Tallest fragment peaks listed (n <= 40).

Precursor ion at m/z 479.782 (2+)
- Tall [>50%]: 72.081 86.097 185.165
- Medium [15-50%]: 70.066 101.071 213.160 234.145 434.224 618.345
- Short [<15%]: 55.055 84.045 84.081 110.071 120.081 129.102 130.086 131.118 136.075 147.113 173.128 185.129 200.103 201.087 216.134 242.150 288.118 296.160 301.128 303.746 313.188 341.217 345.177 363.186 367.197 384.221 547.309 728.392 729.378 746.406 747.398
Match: VLQALAESK
Confidence: very strong
Other contenders: none found
Mods: none
Theoretical neutral mass: 957.5495 Da
Backbone bonds with an ion: 7 of 8
Neutral mass: 957.549 Da
Peak labels: 86.10: imm L/I; 72.08: imm V; 185.17: a2; 101.07: imm Q; 234.15: y2; 434.22: y4; 618.35: y6; 213.16: b2; 129.10: y1-H2O; 547.31: y5; 84.05: imm E-H2O; 729.38: y7-NH3; 84.08: imm K-NH3; 363.19: y3; 147.11: y1; 746.41: y7; 345.18: y3-H2O; 242.15: internal-LQ; 313.19: internal-LQA; 216.13: y2-H2O; 201.09: internal-AE; 200.10: internal-QA; 185.13: internal-AL; 130.09: y1-NH3; 341.22: b3; 728.39: y7-H2O; 384.22: internal-QALA; 288.12: internal-AES

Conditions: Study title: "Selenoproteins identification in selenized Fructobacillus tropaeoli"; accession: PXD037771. The biological source of the sample is Fructobacillus tropaeoli. Conditions of this sample: strain: CRL 2034; material: cell-free extract; medium: MRSf; time: 24 h growth; extract: size-exclusion chromatography selenium peak fraction, trypsin digest. Digestion enzyme: trypsin. The peptide ions were fragmented by HCD; the mass spectrometer was Q Exactive HF.